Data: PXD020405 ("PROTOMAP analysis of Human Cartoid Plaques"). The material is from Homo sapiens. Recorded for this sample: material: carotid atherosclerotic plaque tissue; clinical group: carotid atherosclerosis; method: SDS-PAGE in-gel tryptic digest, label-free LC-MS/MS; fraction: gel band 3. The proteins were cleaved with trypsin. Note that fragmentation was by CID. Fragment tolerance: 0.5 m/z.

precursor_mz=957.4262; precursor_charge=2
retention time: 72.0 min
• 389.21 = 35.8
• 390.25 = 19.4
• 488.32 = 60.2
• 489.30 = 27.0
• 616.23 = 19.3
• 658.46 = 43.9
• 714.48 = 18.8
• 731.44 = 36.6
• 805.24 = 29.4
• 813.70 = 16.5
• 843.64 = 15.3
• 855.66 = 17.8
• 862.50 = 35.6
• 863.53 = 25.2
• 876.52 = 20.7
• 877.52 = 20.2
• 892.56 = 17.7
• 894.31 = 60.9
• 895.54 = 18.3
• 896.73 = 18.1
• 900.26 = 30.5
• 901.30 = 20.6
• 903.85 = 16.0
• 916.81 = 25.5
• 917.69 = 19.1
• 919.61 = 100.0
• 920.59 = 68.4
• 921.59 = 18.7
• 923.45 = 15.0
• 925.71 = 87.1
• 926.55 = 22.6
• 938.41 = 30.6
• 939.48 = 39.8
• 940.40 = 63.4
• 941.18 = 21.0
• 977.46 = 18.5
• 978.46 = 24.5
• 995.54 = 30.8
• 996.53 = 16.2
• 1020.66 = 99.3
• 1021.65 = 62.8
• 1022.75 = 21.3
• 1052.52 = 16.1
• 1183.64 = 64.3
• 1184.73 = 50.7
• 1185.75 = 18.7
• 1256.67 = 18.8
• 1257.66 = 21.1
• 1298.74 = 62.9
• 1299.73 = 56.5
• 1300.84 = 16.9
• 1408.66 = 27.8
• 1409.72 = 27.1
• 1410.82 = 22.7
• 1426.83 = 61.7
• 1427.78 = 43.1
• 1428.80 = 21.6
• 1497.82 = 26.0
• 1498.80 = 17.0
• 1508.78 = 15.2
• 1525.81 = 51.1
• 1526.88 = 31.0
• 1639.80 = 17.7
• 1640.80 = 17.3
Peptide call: GGC[Propionamide]QAQDYTGGM[Oxidation]GIVNGAK
Reliability: probable, 85%
Also possible: none
Modified residues: propionamide on C3 and oxidation on M12 | Chemical formula: C77H124N24O29S2 | Precursor mass error: -1.5 ppm | Cleavages seen: 11 of 18 | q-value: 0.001 | From protein: Adipocyte enhancer-binding protein 1 (AEBP1, Q8IUX7) | Protein positions: 832-850 | Neutral mass: 1912.838 Da
Annotated peaks: 389.21: y4; 488.32: b5 or y5; 616.23: b6; 658.46: y7; 731.44: b7; 813.70: y16++; 862.50: y9; 863.53: y9 13C; 876.52: b8-H2O; 894.31: b8; 919.61: y10; 920.59: y10 13C; 977.46: b9-H2O; 978.46: b9-NH3; 995.54: b9; 996.53: b9 13C; 1020.66: y11; 1021.65: y11 13C; 1052.52: b10; 1183.64: y12; 1184.73: y12 13C; 1256.67: b12; 1298.74: y13; 1299.73: y13 13C; 1408.66: b14-H2O; 1426.83: y14; 1427.78: y14 13C; 1497.82: y15; 1498.80: y15 13C; 1508.78: b15-NH3; 1525.81: b15; 1526.88: b15 13C; 1639.80: b16; 1640.80: b16 13C